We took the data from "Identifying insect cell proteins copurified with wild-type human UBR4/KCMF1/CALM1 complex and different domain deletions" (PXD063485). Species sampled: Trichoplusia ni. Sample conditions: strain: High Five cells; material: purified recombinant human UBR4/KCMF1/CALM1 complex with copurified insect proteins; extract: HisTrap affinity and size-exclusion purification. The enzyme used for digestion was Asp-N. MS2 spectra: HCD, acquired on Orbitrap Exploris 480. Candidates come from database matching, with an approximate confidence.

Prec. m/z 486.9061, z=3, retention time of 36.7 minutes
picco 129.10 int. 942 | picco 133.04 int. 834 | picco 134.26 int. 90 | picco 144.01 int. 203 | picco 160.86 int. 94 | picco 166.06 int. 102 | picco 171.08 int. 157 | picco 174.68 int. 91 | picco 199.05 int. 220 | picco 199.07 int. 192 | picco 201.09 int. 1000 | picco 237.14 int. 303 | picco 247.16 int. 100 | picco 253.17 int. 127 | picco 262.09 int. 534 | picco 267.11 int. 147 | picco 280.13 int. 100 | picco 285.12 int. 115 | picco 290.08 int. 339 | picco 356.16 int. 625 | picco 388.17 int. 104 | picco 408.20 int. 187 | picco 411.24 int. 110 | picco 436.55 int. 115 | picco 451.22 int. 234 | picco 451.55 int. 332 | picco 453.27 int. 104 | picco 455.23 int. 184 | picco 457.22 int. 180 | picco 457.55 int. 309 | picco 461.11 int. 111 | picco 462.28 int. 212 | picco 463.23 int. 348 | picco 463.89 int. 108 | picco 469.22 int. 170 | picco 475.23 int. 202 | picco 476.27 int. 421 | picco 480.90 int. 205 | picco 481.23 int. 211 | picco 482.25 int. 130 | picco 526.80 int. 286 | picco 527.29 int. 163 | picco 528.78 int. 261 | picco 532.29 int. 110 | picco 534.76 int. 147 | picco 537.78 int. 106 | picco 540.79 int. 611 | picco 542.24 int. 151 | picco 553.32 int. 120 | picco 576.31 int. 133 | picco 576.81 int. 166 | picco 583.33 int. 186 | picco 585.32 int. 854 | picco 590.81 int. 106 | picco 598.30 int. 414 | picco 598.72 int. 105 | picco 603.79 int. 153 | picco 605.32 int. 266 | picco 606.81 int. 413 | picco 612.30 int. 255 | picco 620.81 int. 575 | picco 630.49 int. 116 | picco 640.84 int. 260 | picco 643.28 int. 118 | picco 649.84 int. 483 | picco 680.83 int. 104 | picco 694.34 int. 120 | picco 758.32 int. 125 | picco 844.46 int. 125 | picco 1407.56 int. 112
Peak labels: 356.16: y3 +HEA, 455.23: y4 +V, 583.33: y5 +K, 528.78: y9^2+, 585.32: y10^2+ +I, 649.84: y11^2+ +E, 290.08: b2 +C[+57.0215]E, 280.13: b4^2+ +IR, 388.17: b6^2+ +ES, 620.81: b10^2+, 201.09: y2-18, 576.31: y10-18^2+, 576.81: y10-17^2+, 640.84: y11-18^2+, 542.24: b4-17, 758.32: b6-17, 612.30: b10-17^2+, 133.04: a1, 262.09: a2, 480.90: prec-18^3+, 481.23: prec-17^3+, 237.14: int(VH), 267.11: int(HE)
Likeliest peptide: C[+57.0215]EIRESTKVHEA [near certain]
Modifications: carbamidomethylation on C1; Molecular formula: C59H99N19O22S; Share of listed intensity explained: 46%; Backbone bonds with an ion: 9 of 11; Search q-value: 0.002; Protein match: Serine/arginine repetitive matrix protein 1-like (LOC113503657, A0A7E5WMZ1); Species: Trichoplusia ni; Observed mass: 1457.696 Da; Termini: one end was not made by the enzyme